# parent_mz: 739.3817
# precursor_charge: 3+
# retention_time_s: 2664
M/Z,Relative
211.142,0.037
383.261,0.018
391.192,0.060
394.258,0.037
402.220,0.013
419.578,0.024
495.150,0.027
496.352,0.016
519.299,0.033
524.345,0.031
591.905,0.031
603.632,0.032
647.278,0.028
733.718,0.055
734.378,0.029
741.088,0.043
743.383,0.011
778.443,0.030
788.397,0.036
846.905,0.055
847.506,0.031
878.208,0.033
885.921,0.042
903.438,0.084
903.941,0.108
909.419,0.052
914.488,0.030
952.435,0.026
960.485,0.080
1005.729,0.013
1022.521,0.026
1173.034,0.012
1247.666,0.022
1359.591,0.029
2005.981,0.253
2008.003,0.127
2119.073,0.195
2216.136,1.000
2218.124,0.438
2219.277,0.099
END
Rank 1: PLSIITNTFAGNPLDRDSER
Confidence: highly likely
Also possible: none
Mods: none | Precursor mass error: -0.0 ppm | Matched intensity: 56% | From protein: NAD(+) diphosphatase (CCNA_00267, A0A0H3C5J2) | Organism: Caulobacter vibrioides
Marked peaks: y(3) 391.192, y(15)++ 846.905, y(16)++ 903.438, y(18) 2005.981, y(19) 2119.073, b(2) 211.142, b(5) 524.345, parent-NH3+++ 733.718, parent 2216.136, y(16)++ isotope 903.941

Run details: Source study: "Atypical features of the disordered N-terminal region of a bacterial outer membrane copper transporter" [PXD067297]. Origin (species): Caulobacter vibrioides NA1000. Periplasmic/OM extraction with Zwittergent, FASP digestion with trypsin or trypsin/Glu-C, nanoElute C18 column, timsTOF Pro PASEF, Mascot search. Sample details: strain: NA1000; medium: PYE. Cleaved with trypsin. Acquisition instrument: timsTOF Pro.